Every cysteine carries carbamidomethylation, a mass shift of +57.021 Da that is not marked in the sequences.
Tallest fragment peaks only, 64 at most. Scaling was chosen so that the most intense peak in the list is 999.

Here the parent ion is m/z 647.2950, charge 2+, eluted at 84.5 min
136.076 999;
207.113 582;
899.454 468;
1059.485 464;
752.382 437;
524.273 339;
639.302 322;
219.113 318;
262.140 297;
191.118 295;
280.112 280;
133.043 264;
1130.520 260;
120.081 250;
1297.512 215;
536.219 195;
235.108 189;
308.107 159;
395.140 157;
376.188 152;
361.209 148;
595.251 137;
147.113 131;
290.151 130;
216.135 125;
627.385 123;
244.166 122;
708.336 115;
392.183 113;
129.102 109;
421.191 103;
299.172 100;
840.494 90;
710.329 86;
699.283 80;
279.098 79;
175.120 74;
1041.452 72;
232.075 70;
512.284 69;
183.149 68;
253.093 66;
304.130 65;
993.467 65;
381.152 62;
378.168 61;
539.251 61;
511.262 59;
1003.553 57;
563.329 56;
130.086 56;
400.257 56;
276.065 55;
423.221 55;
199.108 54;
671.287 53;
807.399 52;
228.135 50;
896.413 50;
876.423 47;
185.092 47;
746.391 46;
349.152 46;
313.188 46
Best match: YACFLDYVDK, 99%
Theoretical neutral mass: 1292.5747 Da
Mass error: +0.6 ppm
Explained intensity: 67%
Backbone bonds with an ion: 9 of 9
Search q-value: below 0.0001
Protein: 1,4-alpha-glucan branching enzyme (g.36444, A0A1B6GZP8)
Protein positions: 39-48
Observed mass: 1292.575 Da
Peak identities: 120.08 is Imm-F | 129.10 is y1-H2O | 130.09 is y1-NH3 | 133.04 is Imm-C(cam) | 136.08 is Imm-Y | 147.11 is y1 | 207.11 is a2 | 232.08 is int(AC) | 235.11 is b2 | 262.14 is y2 | 279.10 is int(DY) | 280.11 is int(CF-CO) | 308.11 is int(CF) | 361.21 is y3 | 376.19 is int(FLD) | 378.17 is int(DYV) | 392.18 is int(LDY) | 395.14 is b3 | 421.19 is int(CFL) | 524.27 is y4 | 536.22 is int(CFLD) | 539.25 is int(FLDY) | 639.30 is y5 | 752.38 is y6 | 899.45 is y7 | 1059.49 is y8 | 1130.52 is y9

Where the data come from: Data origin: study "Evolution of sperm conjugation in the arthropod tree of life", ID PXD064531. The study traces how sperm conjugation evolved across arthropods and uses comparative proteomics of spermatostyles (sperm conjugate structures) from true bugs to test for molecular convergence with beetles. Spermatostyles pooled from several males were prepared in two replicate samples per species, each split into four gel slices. Conditions of this sample: organism: Cuerna striata; material: spermatostyles (pooled from several males); extract: SDS-PAGE gel slice, in-gel tryptic digest; fraction: gel slice 2. The peptides result from digestion with trypsin. Instrument used: Orbitrap Fusion Lumos.